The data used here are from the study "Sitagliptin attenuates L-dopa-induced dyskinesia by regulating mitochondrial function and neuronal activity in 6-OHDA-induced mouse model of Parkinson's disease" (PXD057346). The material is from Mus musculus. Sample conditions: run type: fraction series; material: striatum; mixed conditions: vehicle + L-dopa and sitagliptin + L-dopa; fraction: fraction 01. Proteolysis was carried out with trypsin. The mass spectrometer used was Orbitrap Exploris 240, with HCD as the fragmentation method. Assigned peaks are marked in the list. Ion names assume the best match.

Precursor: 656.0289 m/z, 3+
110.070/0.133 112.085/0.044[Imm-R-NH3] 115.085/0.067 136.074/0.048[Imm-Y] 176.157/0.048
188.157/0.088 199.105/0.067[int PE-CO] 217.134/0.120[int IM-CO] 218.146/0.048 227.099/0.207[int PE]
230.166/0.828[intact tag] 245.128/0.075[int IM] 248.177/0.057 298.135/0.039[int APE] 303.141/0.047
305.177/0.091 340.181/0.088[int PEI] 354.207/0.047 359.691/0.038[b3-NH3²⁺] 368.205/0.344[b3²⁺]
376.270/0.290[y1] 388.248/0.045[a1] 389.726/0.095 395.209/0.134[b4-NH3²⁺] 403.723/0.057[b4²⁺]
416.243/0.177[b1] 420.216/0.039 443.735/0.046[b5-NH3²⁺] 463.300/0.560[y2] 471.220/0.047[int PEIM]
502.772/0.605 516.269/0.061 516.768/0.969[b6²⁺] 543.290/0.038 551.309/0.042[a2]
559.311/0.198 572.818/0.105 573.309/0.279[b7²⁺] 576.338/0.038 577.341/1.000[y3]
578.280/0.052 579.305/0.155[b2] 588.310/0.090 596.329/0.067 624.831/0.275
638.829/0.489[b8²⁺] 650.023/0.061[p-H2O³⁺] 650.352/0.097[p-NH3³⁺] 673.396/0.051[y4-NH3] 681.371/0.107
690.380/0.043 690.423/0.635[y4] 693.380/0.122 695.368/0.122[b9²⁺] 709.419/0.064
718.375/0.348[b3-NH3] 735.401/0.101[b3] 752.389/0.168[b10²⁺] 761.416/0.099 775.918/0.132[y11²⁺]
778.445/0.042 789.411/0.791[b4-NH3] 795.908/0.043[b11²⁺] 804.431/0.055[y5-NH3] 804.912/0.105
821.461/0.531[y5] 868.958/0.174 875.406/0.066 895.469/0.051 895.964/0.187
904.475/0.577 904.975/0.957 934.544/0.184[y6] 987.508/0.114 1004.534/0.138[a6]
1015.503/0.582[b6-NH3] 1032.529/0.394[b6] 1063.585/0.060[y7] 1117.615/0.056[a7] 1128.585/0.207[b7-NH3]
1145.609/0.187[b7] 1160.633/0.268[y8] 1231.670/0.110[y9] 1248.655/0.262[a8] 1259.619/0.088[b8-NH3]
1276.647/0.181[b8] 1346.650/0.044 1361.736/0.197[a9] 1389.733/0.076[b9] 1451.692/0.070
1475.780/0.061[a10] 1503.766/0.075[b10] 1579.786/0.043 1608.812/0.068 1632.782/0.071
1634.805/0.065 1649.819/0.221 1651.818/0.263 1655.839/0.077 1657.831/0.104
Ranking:
  [TMT6plex]-WYRAPEIMLNSK[TMT6plex], probability 99%
PTMs: a TMT 6/10/11-plex tag on the N-terminus and a TMT 6/10/11-plex tag on K12 | Mass error: -13.4 ppm | Bonds covered: 11 of 11 | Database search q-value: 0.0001 | Measured neutral mass: 1965.065 Da | Stretches of unproven order: none